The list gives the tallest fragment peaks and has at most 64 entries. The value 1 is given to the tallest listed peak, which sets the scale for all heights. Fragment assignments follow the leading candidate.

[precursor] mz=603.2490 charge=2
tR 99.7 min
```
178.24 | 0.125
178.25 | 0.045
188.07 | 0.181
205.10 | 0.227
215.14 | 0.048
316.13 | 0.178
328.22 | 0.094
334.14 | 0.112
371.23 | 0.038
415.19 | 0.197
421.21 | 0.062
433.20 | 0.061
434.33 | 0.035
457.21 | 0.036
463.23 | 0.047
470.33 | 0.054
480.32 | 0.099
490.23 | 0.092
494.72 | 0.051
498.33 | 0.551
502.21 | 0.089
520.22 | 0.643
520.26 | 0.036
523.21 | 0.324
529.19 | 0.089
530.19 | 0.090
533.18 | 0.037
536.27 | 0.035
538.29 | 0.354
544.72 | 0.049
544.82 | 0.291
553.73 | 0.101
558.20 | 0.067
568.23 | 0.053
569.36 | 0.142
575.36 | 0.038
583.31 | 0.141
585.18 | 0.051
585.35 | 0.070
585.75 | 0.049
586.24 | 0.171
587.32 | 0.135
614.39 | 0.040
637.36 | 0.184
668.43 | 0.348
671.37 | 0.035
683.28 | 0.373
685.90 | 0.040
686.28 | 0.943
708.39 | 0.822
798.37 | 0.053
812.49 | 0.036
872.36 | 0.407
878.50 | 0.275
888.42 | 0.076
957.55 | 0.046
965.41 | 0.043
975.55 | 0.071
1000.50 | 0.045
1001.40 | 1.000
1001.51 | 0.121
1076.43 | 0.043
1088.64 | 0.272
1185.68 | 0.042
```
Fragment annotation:
205.10  y1 +W
334.14  y2 +E
520.22  y3 +W
683.28  y4 +Y
965.41  y7 +GPQ
523.21  b5
686.28  b6 +Y
872.36  b7 +W
1001.40  b8 +E
316.13  y2-18
502.21  y3-18
Likeliest peptide: (pyro)-QEGPQYWEW
Reliability: secure
Formula: C58H68N12O17 | Monoisotopic mass: 1204.4825 Da | Error: +0.8 ppm | Bonds covered: 5 of 8 | Source protein: HLA class I histocompatibility antigen, alpha chain F (HLA-F, P30511) | Residues: 75-83
Likely co-fragmented peptide: TLLGLAVGSYLV (2+), giving b2 215.14, b3 328.22, b5 498.33, y5 538.29, b6 569.36, y6 637.36, b7 668.43, y7 708.39, b9 812.49, y9 878.50, b10 975.55, b11 1088.64

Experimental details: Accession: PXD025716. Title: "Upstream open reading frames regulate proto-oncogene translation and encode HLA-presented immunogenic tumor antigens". The sample comes from Homo sapiens. HLA class I immunoaffinity purification with pan-HLA antibody W6/32 from CD34-enriched progenitor cells; peptides separated on 25 cm PepMap nano-LC column, 90 min gradient, Orbitrap Fusion Lumos, data-dependent top-speed CID, m/z 400–650. Sample conditions: material: CD34-enriched hematopoietic progenitor cells from mobilized blood; clinical group: benign (no hematological malignancy); extract: HLA class I peptides (W6/32 immunoaffinity); method: nano-LC-MS/MS, Orbitrap Fusion Lumos, CID, positive. The spectra come from peptides that were not subjected to protease digestion. MS2 fragmentation method: CID.